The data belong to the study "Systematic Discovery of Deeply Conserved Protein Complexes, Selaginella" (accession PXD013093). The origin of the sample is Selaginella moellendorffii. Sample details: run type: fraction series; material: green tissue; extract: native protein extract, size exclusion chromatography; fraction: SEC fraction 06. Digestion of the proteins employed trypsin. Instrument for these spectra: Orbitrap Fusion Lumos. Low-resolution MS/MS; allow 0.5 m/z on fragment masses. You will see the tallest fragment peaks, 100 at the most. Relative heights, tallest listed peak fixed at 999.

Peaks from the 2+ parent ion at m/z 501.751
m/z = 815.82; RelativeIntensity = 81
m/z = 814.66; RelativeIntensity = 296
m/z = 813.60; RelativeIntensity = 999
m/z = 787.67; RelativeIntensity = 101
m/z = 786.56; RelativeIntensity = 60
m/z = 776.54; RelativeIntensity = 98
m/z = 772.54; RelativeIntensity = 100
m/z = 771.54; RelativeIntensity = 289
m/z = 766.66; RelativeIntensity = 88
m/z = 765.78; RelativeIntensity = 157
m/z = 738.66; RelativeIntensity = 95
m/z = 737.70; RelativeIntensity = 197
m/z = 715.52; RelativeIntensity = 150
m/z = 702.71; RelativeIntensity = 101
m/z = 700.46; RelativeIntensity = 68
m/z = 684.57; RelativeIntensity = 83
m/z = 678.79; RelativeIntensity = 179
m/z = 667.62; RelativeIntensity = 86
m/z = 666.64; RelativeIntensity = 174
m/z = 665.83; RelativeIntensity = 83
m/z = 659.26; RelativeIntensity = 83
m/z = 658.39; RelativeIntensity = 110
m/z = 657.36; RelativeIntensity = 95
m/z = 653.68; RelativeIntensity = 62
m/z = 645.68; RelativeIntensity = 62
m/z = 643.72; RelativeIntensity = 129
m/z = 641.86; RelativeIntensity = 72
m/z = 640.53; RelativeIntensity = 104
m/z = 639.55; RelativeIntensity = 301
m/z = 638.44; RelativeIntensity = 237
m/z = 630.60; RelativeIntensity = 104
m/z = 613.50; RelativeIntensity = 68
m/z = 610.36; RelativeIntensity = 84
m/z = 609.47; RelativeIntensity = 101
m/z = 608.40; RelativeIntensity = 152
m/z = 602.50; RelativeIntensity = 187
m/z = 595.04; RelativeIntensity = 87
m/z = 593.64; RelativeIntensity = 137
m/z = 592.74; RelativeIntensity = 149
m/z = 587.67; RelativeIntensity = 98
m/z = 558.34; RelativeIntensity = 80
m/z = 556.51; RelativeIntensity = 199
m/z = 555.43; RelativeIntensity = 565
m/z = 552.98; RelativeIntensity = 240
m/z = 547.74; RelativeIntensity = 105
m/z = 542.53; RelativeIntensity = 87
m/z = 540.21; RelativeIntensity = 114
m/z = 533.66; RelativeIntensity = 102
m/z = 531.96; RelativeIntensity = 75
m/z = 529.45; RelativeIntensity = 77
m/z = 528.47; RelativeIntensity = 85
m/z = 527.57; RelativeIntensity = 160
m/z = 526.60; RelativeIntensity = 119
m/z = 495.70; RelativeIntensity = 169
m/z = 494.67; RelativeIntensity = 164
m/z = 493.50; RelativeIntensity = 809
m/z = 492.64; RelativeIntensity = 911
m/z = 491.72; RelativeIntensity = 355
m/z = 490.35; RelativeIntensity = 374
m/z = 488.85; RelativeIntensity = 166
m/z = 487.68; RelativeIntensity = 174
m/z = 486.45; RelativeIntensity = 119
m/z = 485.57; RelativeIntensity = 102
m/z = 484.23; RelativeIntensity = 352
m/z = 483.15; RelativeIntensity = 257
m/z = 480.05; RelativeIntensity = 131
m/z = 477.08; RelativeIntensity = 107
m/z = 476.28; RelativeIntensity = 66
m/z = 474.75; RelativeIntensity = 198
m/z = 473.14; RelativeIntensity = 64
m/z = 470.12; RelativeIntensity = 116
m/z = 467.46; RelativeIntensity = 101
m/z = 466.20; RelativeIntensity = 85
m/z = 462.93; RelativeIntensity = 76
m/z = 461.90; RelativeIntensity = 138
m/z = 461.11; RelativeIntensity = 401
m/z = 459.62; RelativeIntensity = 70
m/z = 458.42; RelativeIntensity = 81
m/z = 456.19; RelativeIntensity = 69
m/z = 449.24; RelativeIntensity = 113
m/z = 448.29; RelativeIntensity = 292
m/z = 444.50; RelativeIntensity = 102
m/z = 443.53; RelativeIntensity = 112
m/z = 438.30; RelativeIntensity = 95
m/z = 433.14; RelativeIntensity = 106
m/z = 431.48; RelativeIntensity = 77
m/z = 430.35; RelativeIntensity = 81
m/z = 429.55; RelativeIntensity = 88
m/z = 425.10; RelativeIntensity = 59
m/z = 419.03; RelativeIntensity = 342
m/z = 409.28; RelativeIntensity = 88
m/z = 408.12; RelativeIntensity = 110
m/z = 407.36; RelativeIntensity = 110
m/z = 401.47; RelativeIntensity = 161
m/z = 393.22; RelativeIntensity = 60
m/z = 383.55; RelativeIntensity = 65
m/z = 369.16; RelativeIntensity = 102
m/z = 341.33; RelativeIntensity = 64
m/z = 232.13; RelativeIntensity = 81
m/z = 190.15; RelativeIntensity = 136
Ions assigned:
232.13	y(2) +GR
458.42	y(4) +LL
555.43	y(5) +P
684.57	y(6) +E
813.60	y(7) +E
190.15	b(1) +(+42.01)-M(+15.99)
448.29	b(3) +EE
658.39	b(5) +PL
771.54	b(6) +L
492.64	precursor-H2O(2+)
449.24	b(3) isotope
556.51	y(5) isotope
772.54	b(6) isotope
814.66	y(7) isotope
Proposed sequence: (+42.01)-M(+15.99)EEPLLGR
Probability: 90%
Formula: C42H71N11O15S
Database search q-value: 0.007